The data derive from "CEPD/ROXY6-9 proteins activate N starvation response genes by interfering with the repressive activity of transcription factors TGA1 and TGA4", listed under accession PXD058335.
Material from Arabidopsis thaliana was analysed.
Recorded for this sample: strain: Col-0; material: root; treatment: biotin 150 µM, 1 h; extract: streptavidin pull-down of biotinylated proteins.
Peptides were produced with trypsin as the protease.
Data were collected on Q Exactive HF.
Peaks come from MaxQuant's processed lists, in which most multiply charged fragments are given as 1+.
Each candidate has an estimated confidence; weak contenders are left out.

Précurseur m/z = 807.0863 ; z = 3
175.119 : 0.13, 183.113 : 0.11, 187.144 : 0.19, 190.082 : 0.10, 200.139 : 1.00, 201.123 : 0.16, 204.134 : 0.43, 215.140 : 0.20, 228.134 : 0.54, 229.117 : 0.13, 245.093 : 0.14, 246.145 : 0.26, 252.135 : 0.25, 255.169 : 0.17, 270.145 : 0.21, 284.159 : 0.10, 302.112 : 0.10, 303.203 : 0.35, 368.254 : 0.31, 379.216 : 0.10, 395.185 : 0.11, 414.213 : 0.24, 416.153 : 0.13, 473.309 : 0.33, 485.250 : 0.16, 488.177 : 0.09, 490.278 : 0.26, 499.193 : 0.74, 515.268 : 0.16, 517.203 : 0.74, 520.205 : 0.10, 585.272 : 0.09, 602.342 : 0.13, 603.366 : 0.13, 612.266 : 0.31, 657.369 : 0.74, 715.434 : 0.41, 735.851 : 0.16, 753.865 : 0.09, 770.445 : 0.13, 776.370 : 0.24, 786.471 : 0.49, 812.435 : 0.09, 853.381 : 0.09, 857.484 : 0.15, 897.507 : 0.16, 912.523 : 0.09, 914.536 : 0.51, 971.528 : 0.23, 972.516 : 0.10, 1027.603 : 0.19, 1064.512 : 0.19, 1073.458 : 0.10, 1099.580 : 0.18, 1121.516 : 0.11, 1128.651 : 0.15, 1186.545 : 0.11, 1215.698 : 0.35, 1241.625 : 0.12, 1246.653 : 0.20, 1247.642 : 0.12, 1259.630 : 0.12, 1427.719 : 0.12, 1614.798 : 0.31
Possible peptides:
1. NIWAN[+0.9840]DFAASLSTLQALEGIVGK (prob. 0.90)
PTMs: deamidation on N5; Elemental formula: C109H171N27O35; Monoisotopic mass: 2418.2431 Da; Explained intensity: 40%; Backbone bonds with an ion: 13 of 22; Precursor neutral mass: 2418.237 Da
Peak identities: 200.14 = a2+, 204.13 = y2+, 228.13 = b2+, 303.20 = y3+, 414.21 = b3+, 473.31 = y5+, 485.25 = b4+, 488.18 = int. WAN[+0.9840]D, 602.34 = y6+, 715.43 = y7+, 770.45 = y16-H2O++, 786.47 = y8+, 897.51 = y9-NH3+, 914.54 = y9+, 1027.60 = y10+, 1073.46 = b10-H2O+, 1128.65 = y11+, 1186.55 = b11-H2O+, 1215.70 = y12+